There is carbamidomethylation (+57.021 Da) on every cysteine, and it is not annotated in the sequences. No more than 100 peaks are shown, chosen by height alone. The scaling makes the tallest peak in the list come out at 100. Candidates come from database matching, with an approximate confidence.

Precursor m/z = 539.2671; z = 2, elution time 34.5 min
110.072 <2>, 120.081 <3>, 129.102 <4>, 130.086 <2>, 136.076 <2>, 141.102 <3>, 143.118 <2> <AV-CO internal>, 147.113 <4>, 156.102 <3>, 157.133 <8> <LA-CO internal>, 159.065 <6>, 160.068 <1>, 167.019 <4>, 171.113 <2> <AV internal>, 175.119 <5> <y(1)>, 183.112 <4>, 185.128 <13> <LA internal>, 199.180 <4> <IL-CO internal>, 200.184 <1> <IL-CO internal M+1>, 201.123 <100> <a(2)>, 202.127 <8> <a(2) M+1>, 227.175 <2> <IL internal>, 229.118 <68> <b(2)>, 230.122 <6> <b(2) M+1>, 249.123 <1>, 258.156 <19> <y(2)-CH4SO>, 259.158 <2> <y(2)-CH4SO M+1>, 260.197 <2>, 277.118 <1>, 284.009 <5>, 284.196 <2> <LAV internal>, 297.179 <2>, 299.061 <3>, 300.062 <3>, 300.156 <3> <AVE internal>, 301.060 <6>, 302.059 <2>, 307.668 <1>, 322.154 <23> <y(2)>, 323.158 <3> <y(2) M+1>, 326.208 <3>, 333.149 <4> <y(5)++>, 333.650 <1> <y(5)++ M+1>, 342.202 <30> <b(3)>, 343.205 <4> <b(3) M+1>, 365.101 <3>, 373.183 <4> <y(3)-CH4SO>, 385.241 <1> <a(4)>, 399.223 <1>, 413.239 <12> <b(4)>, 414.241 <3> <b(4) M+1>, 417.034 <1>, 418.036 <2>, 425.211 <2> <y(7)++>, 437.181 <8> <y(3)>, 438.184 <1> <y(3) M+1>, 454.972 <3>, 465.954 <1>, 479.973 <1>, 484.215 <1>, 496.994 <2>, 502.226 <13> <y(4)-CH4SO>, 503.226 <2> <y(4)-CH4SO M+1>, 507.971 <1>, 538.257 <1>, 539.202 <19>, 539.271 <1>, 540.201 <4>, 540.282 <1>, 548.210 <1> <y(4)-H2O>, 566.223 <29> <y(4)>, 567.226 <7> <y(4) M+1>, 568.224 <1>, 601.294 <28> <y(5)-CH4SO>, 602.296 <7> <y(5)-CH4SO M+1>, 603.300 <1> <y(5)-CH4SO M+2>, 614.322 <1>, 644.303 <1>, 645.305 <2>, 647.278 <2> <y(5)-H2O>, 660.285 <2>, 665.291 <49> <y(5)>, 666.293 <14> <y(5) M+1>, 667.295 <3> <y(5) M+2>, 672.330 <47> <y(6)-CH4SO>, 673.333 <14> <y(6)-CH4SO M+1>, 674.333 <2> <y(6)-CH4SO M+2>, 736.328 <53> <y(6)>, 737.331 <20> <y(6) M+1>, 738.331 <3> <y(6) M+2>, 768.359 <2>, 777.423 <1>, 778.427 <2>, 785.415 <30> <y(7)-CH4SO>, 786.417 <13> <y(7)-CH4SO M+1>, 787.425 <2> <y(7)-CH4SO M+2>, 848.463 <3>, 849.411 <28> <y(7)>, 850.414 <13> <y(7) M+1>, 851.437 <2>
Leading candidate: DILAVEDM[+15.9949]R
Match confidence: very strong, 99%
Mods: oxidation on M8
Molecular formula: C44H76N12O17S
Monoisotopic mass: 1076.5172 Da
Precursor mass error: +2.3 ppm
Intensity explained: 85%
Backbone bonds with an ion: 7 of 8
Residues whose order the peaks leave open: D1-I2

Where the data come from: Species of origin: Homo sapiens. Digestion of the proteins employed trypsin. The peptide ions were fragmented by HCD.